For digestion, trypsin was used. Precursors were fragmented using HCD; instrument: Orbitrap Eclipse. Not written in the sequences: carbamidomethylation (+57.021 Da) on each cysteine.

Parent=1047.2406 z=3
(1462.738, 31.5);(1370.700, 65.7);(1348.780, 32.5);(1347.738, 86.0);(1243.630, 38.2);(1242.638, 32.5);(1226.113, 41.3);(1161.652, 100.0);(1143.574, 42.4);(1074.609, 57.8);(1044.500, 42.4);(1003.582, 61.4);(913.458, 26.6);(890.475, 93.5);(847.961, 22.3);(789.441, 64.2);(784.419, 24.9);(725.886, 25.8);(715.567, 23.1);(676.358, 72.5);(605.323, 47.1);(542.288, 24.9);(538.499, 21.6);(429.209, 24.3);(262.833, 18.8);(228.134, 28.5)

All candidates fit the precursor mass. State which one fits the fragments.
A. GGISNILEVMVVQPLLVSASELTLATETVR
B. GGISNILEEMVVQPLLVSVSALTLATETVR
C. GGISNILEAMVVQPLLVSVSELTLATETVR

B, namely GGISNILEEMVVQPLLVSVSALTLATETVR. Counting the matched b and y ions gives 8 for A, 16 for B and 8 for C.

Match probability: 99%
Identified fragments:
228.134	b3
429.209	b5
542.288	b6
605.323	y5
676.358	y6
784.419	b8
789.441	y7
913.458	b9
1003.582	y9
1044.500	b10
1074.609	y10
1143.574	b11
1161.652	y11
1242.638	b12
1347.738	y13
1370.700	b13